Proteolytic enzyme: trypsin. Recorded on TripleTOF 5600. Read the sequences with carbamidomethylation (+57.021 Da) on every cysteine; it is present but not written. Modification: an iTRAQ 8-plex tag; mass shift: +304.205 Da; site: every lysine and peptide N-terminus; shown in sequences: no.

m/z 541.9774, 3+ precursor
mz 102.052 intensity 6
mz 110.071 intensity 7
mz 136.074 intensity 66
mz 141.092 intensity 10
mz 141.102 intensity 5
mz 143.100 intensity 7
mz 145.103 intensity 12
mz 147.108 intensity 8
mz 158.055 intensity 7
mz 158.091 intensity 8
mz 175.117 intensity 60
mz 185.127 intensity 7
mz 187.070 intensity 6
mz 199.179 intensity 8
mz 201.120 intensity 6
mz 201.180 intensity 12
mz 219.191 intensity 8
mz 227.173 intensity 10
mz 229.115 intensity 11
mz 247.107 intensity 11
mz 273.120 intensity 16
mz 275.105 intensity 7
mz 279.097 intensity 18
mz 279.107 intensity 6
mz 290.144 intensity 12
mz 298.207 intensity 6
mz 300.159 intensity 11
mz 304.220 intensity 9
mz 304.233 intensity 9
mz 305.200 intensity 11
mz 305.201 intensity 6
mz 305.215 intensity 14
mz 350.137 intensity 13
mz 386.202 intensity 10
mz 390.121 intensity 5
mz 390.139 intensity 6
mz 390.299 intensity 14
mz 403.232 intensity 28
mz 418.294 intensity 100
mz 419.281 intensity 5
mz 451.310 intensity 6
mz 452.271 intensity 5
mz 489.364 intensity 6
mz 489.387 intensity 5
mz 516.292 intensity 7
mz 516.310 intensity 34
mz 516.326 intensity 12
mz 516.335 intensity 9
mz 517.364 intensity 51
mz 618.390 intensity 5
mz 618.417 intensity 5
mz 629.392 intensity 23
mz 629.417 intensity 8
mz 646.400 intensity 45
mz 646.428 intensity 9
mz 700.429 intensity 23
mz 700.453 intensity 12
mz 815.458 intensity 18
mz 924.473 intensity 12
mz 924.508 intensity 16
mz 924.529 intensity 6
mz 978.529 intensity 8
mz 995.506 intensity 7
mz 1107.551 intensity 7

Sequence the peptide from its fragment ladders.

Since the precursor at m/z 541.9774 has charge 3+, its neutral mass is 1622.910 Da.

For the y series, read from the C-terminus and start from water plus a proton (19.018):
y1 175.117: +156.099 = R
y2 290.144: +115.027 = D
y3 403.232: +113.088 = L/I
y4 516.310: +113.078 = L/I
y5 629.392: +113.082 = L/I
y6 700.429: +71.037 = A
y7 815.458: +115.029 = D
y8 978.529: +163.071 = Y
Remaining mass between the last y ion and MH+: 645.39 = residues left unassigned

In the b series, reading runs from the N-terminus and begins at a proton (1.007):
b1 418.294: +417.287 = L/I with the terminal +304.21
b2 517.364: +99.070 = V
b3 646.400: +129.036 = E
b5 924.508: +278.108 = a gap (could be D + Y, or F + M, in either order)

The matched peptide reads LVEYDALLLDR and has a calculated mass of 1622.919 Da. The ladders do not distinguish L from I.

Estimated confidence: high, 99%
Fragment matches: 136.07 (immonium Y) | 158.09 (y1-NH3) | 175.12 (y1) | 185.13 (internal AL) | 187.07 (internal DA) | 199.18 (internal LL-CO) | 201.12 (internal VE-CO) | 227.17 (internal LL) | 229.12 (internal VE) | 273.12 (y2-NH3) | 279.10 (internal YD) | 290.14 (y2) | 386.20 (y3-NH3) | 390.30 (a1) | 403.23 (y3) | 418.29 (b1) | 489.36 (a2) | 516.31 (y4) | 517.36 (b2) | 618.42 (a3) | 629.39 (y5) | 646.40 (b3) | 700.43 (y6) | 815.46 (y7) | 924.51 (b5) | 978.53 (y8) | 1107.55 (y9)